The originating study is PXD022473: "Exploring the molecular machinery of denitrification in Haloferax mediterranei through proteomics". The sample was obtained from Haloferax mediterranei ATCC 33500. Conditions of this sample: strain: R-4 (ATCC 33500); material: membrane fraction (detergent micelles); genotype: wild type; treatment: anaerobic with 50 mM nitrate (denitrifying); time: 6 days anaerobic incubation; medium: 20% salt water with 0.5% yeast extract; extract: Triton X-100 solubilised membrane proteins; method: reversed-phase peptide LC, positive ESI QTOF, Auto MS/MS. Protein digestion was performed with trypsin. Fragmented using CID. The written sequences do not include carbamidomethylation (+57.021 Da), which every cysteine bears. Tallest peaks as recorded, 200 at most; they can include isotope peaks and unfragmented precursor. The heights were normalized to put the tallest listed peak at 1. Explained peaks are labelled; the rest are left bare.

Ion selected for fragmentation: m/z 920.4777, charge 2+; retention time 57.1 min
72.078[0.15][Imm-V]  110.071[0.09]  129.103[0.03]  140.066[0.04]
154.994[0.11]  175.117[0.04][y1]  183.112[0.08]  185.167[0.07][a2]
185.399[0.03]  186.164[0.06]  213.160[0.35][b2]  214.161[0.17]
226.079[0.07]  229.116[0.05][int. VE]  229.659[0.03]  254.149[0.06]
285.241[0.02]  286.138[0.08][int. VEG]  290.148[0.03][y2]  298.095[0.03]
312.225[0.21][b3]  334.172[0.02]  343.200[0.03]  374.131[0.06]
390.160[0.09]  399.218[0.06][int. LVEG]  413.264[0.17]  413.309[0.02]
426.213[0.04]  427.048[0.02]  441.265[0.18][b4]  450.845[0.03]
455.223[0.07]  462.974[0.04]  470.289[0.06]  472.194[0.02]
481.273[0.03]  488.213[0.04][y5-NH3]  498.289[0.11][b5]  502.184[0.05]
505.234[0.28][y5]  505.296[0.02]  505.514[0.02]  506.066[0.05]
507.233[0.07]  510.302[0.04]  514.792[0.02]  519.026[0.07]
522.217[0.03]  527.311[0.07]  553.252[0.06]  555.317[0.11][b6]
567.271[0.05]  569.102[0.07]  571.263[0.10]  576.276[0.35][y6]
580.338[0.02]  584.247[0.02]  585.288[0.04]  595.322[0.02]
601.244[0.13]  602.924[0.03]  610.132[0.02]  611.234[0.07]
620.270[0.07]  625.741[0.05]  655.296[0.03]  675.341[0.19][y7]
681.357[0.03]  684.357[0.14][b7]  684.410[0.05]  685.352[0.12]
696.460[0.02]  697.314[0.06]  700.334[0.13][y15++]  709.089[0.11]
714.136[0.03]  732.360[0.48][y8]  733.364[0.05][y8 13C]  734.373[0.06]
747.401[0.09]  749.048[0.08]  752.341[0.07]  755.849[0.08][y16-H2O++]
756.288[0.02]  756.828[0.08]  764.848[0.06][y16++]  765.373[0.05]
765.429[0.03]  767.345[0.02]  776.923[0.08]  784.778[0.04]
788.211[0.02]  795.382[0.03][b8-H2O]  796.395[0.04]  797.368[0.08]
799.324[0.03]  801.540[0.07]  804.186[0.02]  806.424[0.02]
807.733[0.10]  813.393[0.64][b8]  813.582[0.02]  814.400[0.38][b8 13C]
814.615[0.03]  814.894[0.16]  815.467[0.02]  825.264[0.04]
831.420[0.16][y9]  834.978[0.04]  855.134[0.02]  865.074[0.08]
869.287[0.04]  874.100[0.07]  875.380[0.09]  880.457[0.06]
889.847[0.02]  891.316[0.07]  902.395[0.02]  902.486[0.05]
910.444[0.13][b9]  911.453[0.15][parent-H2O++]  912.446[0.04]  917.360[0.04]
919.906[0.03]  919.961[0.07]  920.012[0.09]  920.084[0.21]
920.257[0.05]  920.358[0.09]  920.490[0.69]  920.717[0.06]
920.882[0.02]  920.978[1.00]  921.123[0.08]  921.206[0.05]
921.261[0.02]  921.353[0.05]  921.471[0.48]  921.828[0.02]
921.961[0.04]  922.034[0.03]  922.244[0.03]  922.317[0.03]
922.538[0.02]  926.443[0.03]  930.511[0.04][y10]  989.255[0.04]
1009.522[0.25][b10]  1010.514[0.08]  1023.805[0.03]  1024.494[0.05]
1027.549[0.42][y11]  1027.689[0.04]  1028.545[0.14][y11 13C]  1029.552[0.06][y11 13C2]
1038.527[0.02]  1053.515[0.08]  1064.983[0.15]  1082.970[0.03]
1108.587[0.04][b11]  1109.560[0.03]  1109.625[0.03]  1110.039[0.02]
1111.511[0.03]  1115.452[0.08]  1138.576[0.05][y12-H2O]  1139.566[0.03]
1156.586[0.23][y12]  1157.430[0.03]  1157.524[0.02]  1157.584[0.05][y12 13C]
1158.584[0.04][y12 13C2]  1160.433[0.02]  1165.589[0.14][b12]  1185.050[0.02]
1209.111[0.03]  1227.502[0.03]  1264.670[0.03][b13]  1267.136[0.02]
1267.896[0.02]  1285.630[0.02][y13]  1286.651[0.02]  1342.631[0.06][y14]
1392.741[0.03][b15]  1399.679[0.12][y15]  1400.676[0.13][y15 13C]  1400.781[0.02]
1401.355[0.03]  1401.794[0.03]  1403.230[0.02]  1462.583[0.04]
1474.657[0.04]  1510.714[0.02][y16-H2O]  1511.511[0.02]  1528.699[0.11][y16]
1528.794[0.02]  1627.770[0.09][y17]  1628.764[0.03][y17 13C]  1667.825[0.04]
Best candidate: VLVEGGEEPVVGVAGTGDR
ID confidence: 99%
Mods: none
Intensity explained: 42%
Backbone bonds with an ion: 16 of 18
Source protein: Stress response protein (HFX_0394, I3R1M0)
Location: 41-59
Taxon: Haloferax mediterranei
Measured neutral mass: 1838.941 Da
Order not fixed by the main ion series: V1-L2, T16-G17